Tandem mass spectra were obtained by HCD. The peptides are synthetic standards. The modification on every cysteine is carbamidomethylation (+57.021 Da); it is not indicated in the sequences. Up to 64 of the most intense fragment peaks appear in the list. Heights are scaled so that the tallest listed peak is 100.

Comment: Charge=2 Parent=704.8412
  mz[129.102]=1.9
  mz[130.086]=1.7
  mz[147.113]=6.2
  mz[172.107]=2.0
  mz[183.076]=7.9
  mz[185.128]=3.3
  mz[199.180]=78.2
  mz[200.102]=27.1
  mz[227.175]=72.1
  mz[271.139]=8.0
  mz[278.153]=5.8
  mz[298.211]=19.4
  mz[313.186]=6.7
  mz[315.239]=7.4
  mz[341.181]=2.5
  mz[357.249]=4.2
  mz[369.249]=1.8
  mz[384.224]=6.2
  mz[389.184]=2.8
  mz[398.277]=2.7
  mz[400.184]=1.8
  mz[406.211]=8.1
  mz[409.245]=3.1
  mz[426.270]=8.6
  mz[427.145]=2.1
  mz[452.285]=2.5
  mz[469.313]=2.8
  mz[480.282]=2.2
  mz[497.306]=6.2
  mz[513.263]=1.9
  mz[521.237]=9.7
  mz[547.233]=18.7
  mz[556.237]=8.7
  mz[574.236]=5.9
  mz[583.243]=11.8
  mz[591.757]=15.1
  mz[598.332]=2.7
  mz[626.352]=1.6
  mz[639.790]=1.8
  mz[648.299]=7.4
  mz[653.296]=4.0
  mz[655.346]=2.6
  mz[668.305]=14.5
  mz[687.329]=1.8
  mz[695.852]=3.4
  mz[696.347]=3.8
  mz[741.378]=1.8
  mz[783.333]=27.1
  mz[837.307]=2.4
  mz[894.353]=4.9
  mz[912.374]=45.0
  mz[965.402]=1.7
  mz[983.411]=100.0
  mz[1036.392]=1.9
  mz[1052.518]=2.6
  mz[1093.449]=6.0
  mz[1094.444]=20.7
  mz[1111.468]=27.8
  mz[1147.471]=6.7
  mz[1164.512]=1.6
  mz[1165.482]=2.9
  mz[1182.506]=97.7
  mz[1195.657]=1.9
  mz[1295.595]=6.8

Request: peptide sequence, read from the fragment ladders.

The precursor has m/z 704.8412 and charge 2+, which gives a neutral mass of 1407.668 Da.

y-ion ladder, read starting at the C-terminus, from H2O plus a proton (19.018):
y1 147.113: +128.095 = K
y2 278.153: +131.040 = M
y3 406.211: +128.058 = Q
y4 521.237: +115.026 = D
y5 668.305: +147.068 = F
y6 783.333: +115.028 = D
y7 912.374: +129.041 = E
y8 983.411: +71.037 = A
y9 1111.468: +128.057 = Q
y10 1182.506: +71.038 = A
y11 1295.595: +113.089 = L/I
Step from the last y ion to MH+: 113.08 = L/I

b series | from N-terminus | start H+ (1.007):
b2 227.175: +226.168 = tentatively L/I + L/I
b3 298.211: +71.036 = A
b4 426.270: +128.059 = Q
b5 497.306: +71.036 = A
b6 626.352: +129.046 = E
b7 741.378: +115.026 = D

Assigned peptide LLAQAEDFDQMK, theoretical mass 1407.670 Da. The steps do not tell L from I, so the letters chosen there are not shown by the ladders.

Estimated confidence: 99%
Marked peaks: y1-H2O = 129.102, y1-NH3 = 130.086, y1 = 147.113, int AQ-CO = 172.107, int LA = 185.128, a2 = 199.180, int AQ = 200.102, b2 = 227.175, int AQA = 271.139, y2 = 278.153, b3 = 298.211, int LAQ = 313.186, int LAQA = 384.224, y3-NH3 = 389.184, a4 = 398.277, int AQAE = 400.184, y3 = 406.211, b4-NH3 = 409.245, b4 = 426.270, a5 = 469.313, b5-NH3 = 480.282, b5 = 497.306, y4 = 521.237, y9-H2O^2+ = 547.233, y9^2+ = 556.237, y10-NH3^2+ = 583.243, y10^2+ = 591.757, b6 = 626.352, y11-NH3^2+ = 639.790, y11^2+ = 648.299, y5 = 668.305, b7 = 741.378, y6 = 783.333, y7 = 912.374, y8-H2O = 965.402, y8 = 983.411, y9-H2O = 1093.449, y9-NH3 = 1094.444, y9 = 1111.468, y10-NH3 = 1165.482, y10 = 1182.506, y11 = 1295.595